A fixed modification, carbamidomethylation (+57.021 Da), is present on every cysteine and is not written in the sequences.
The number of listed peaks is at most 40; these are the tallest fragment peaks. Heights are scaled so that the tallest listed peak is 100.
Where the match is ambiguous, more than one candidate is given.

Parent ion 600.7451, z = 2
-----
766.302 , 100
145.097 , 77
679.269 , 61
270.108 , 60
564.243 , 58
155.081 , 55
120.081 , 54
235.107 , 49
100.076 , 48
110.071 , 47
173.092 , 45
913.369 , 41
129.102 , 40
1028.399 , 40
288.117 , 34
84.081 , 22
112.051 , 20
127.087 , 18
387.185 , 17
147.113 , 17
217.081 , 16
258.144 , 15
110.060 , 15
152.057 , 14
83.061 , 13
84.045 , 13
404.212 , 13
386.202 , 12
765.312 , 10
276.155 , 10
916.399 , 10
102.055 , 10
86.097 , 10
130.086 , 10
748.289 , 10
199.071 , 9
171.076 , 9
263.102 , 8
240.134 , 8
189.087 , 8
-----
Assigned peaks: y1 +K 147.113, y2 +E 276.155, y3 +Q 404.212, y4 +C 564.243, y5 +N(deam) 679.269, y6 +S 766.302, y7 +F 913.369, y8 +D 1028.399, b2 +AT 173.092, b3 +D 288.117, y1-H2O 129.102, y1-NH3 130.086, y2-H2O 258.144, y3-H2O 386.202, y3-NH3 387.185, y6-H2O 748.289, b2-H2O 155.081, b3-H2O 270.108, a2 145.097, internal TD-CO 189.087, internal TD-H2O 199.071, internal TD 217.081, internal FS 235.107, internal DF 263.102, imm(E-H2O) 84.045, imm(K-NH3) 84.081, imm(E) 102.055, imm(F) 120.081
Putative peptide: ATDFSN(deam)CQEK [very high]
Bond coverage: 8 of 9 | Measured neutral mass: 1199.476 Da | Stretches of unproven order: A1-T2

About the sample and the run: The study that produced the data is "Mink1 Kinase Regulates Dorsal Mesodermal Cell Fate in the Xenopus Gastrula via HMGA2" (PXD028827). organism=Xenopus tropicalis. Recorded for this sample: material: whole embryo lysate, soluble fraction; genotype: mink1 crispant; treatment: Cas9 with mink1 sgRNA injection; time: stage 12. The spectra were recorded on LTQ Orbitrap Elite.